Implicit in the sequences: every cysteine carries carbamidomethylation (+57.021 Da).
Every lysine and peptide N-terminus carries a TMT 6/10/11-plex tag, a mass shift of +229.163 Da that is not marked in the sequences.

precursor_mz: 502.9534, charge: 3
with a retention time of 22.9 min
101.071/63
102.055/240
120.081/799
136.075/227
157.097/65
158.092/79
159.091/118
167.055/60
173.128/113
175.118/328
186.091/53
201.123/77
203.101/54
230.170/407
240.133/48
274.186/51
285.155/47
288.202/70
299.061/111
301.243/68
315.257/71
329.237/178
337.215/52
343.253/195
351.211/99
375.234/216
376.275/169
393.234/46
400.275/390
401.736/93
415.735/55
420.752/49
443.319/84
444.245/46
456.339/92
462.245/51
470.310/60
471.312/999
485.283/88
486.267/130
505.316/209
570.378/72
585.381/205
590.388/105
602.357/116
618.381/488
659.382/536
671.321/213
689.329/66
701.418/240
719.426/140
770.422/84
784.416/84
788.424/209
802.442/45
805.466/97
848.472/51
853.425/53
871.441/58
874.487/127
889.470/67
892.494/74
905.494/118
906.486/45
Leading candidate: VAAFTEGVQSIR
Est. probability: 0.99
Modified residues: only the fixed ones; Molecular formula: C64[13C]4H112N17[15N]O20; Bond coverage: 10 of 11
Labelled peaks: 471.312 (b3), 120.081 (imm F), 659.382 (y6), 618.381 (b4), 230.170 (whole tag), 400.275 (b2), 175.118 (y1), 102.055 (imm E), 701.418 (b5-H2O), 375.234 (y3), 788.424 (y7), 329.237 (b1), 719.426 (b5), 486.267 (y4-NH3), 905.494 (b7), 602.357 (y5), 173.128 (int. SI-CO), 590.388 (a4), 485.283 (y4-H2O), 443.319 (a3), 158.092 (y1-NH3), 201.123 (int. SI), 288.202 (y2), 301.243 (a1), 889.470 (y8), 157.097 (int. GV), 101.071 (imm Q), 848.472 (b6), 285.155 (int. GVQ)

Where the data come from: Species of origin: Qipengyuania flava. The study asks how the cold-seep bacterium Erythrobacter flavus 21-3, which lacks the Sox complex, oxidises thiosulfate and makes zero-valent sulfur. TMT proteomics compared cells grown in 2216E medium with or without 40 mM thiosulfate, harvested at 18 h and 36 h, in three biological replicates. Candidate genes were then tested with knockout mutants. Sample conditions: strain: 21-3; genome: CP032228; material: cells; genotype: wild type; medium: 2216E marine broth in artificial seawater. Peptides were produced with trypsin as the protease. Precursors were fragmented using HCD; instrument: Q Exactive Plus.